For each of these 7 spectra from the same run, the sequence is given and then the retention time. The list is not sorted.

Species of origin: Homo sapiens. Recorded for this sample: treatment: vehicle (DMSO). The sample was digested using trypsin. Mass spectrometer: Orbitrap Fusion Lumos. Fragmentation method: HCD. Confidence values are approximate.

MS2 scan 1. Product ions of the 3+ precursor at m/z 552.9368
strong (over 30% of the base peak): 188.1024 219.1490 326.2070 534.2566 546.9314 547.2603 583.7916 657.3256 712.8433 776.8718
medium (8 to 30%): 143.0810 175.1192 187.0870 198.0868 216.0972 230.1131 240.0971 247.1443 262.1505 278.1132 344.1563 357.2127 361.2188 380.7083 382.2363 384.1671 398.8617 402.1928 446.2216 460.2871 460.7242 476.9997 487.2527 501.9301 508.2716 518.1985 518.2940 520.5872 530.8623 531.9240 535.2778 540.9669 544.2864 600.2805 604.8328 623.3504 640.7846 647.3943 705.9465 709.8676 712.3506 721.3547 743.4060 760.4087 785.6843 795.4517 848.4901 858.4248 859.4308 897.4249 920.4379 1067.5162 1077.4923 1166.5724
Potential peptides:
1. NTQFVFC[+57.0215]HYVVSR, 0.99
Peaks accounted for:
- y1, 175.1192
- a2, 188.1024
- b2-H2O, 198.0868
- b2, 216.0972
- int FV-CO, 219.1490
- int TQ, 230.1131
- int FV, 247.1443
- y2, 262.1505
- b3, 344.1563
- y3, 361.2188
- y6++, 380.7083
- y4, 460.2871
- y7++, 460.7242
- y8++, 534.2566
- parent-H2O+++, 546.9314
- parent-NH3+++, 547.2603
- y9++, 583.7916
- y5, 623.3504
- y10++, 657.3256
- y11-H2O++, 712.3506
- y11-NH3++, 712.8433
- y11++, 721.3547
- y6, 760.4087
- y7, 920.4379
- y8, 1067.5162
- y9, 1166.5724
RT: 20.1 min

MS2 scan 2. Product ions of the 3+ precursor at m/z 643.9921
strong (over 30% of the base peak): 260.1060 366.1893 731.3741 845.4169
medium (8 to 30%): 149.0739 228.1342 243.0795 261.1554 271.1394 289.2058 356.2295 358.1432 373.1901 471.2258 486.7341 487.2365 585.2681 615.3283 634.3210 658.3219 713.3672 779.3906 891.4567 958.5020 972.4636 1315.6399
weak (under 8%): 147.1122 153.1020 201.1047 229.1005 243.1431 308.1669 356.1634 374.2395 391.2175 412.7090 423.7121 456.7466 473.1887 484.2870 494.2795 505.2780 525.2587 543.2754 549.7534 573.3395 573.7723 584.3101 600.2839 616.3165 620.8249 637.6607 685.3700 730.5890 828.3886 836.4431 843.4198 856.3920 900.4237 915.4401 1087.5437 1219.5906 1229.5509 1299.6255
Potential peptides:
1. MQLK[+114.0429]PMEINPEMLNK, 0.99
Peaks accounted for:
- y1, 147.1122
- int PM-CO, 201.1047
- int IN, 228.1342
- int PM, 229.1005
- b2-NH3, 243.0795
- y2-H2O, 243.1431
- b2, 260.1060
- y2, 261.1554
- b4++, 308.1669
- b3-NH3, 356.1634
- y3-H2O, 356.2295
- int PME, 358.1432
- y6++, 366.1893
- b3, 373.1901
- y3, 374.2395
- int PMEI, 471.2258
- int QLK[+114.0429], 484.2870
- b7++, 486.7341
- b7++ iso1, 487.2365
- y4, 505.2780
- b8++, 543.2754
- int PMEIN, 585.2681
- int K[+114.0429]PME, 600.2839
- b4, 615.3283
- y5-H2O, 616.3165
- y5, 634.3210
- y11++, 658.3219
- y6-H2O, 713.3672
- y6, 731.3741
- y12++, 779.3906
- y7-NH3, 828.3886
- b6, 843.4198
- y7, 845.4169
- y14-NH3++, 891.4567
- y8, 958.5020
- b7, 972.4636
- y9, 1087.5437
- y11, 1315.6399
RT: 21.5 min

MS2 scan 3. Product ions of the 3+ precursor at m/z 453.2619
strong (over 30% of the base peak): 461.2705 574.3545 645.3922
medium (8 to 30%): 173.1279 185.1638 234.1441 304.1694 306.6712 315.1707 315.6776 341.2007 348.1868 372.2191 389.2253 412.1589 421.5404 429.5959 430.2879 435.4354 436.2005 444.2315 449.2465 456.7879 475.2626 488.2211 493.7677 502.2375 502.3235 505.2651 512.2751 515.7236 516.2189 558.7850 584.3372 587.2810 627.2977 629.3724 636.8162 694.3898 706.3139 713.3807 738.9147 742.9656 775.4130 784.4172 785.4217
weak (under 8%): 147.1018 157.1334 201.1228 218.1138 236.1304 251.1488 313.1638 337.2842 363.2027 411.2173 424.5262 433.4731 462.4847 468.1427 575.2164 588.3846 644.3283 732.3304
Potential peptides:
1. LK[+114.0429]DLEALLNSK, 0.99
Peaks accounted for:
- y2, 234.1441
- b3++, 236.1304
- y3, 348.1868
- y4, 461.2705
- y5, 574.3545
- b4, 584.3372
- y6, 645.3922
- b5, 713.3807
- b6, 784.4172
RT: 21.9 min

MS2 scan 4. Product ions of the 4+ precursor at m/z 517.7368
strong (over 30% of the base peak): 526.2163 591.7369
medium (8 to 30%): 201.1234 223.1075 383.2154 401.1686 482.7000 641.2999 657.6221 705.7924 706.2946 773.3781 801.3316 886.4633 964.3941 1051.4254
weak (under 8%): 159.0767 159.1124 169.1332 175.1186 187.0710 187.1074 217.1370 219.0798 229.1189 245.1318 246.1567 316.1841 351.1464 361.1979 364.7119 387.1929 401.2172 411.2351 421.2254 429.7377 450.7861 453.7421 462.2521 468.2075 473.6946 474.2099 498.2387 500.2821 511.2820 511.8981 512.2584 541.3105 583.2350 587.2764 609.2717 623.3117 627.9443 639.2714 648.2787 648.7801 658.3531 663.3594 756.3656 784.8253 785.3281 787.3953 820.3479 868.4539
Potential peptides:
1. VSK[+114.0429]ASADLMSYC[+57.0215]EEHAR, 0.99
Peaks accounted for:
- int AS, 159.0767
- a2, 159.1124
- y1, 175.1186
- int AD, 187.0710
- b2, 187.1074
- int DL-CO, 201.1234
- int LM-CO, 217.1370
- int MS, 219.0798
- int DL, 229.1189
- int LM, 245.1318
- y2, 246.1567
- y8+++, 351.1464
- y3, 383.2154
- b7++, 387.1929
- y6++, 401.1686
- int SK[+114.0429]A, 401.2172
- b3-H2O, 411.2351
- y7-H2O++, 473.6946
- y7++, 482.7000
- b4, 500.2821
- y4, 512.2584
- y8++, 526.2163
- y9++, 591.7369
- y15+++, 627.9443
- y10-H2O++, 639.2714
- y5, 641.2999
- y10++, 648.2787
- y10++ iso1, 648.7801
- b6, 658.3531
- y11++, 705.7924
- y11++ iso1, 706.2946
- b7, 773.3781
- y13++, 784.8253
- y13++ iso1, 785.3281
- y6, 801.3316
- y14++, 820.3479
- b8-H2O, 868.4539
- b8, 886.4633
- y7, 964.3941
- y8, 1051.4254
RT: 14.8 min

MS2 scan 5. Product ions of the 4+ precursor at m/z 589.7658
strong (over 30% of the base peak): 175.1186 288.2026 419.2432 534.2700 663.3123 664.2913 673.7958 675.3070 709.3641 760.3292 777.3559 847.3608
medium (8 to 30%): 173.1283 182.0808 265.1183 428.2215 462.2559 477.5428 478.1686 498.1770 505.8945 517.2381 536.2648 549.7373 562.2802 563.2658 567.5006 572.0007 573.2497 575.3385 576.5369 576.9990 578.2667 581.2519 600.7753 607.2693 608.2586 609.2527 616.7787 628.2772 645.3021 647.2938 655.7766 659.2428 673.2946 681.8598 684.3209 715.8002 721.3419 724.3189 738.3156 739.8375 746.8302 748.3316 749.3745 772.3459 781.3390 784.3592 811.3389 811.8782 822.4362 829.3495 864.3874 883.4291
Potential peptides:
1. EYK[+114.0429]EAIHDMNFSNEDMIR, 0.99
Peaks accounted for:
- y1, 175.1186
- a2, 265.1183
- y2, 288.2026
- y3, 419.2432
- int HDMN, 498.1770
- b3-H2O, 517.2381
- y4, 534.2700
- b9-H2O++, 607.2693
- b14+++, 608.2586
- y5-H2O, 645.3021
- y5, 663.3123
- b4, 664.2913
- b10++, 673.2946
- b10++ iso1, 673.7958
- b11-NH3++, 738.3156
- b11++, 746.8302
- y6-NH3, 760.3292
- y6, 777.3559
- b12-H2O++, 781.3390
- b13++, 847.3608
- y7, 864.3874
RT: 19.3 min

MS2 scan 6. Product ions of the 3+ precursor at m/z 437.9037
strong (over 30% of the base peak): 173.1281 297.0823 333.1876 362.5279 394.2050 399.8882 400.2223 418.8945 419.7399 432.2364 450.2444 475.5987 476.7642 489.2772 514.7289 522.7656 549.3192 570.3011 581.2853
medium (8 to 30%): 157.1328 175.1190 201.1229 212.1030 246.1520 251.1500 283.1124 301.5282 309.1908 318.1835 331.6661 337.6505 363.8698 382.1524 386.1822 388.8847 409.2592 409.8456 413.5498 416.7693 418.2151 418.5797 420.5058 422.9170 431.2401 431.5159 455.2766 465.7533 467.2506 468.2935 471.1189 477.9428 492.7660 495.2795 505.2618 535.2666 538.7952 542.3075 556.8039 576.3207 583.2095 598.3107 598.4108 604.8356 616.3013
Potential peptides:
1. LHQAMK[+114.0429]GVGTR, 0.99
Peaks accounted for:
- y1, 175.1190
- b2, 251.1500
- y3, 333.1876
- b4-H2O, 432.2364
- b4, 450.2444
- y8++, 467.2506
- y5, 489.2772
- y9-NH3++, 522.7656
- b5, 581.2853
RT: 8.8 min

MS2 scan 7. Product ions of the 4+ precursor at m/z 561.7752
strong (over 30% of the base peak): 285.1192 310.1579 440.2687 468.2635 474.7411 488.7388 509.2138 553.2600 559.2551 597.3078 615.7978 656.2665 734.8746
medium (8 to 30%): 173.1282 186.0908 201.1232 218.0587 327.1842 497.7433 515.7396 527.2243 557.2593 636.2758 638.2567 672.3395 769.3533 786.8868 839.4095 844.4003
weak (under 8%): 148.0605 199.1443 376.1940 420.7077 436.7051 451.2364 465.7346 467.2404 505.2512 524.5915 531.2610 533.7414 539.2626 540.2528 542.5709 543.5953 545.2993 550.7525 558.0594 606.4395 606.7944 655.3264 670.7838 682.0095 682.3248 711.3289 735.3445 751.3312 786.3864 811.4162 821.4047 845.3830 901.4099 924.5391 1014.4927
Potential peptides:
1. SLDK[+114.0429]DPMLLSGTHVMEGSGR, 0.99
Peaks accounted for:
- a2, 173.1282
- b2, 201.1232
- y4, 376.1940
- y8++, 436.7051
- y10++, 515.7396
- y15+++, 524.5915
- y11++, 559.2551
- y12-H2O++, 606.7944
- y12++, 615.7978
- y6, 636.2758
- y13++, 672.3395
- y7, 735.3445
- y15++, 786.3864
- y15++ iso1, 786.8868
- b7, 901.4099
- b8, 1014.4927
RT: 18.9 min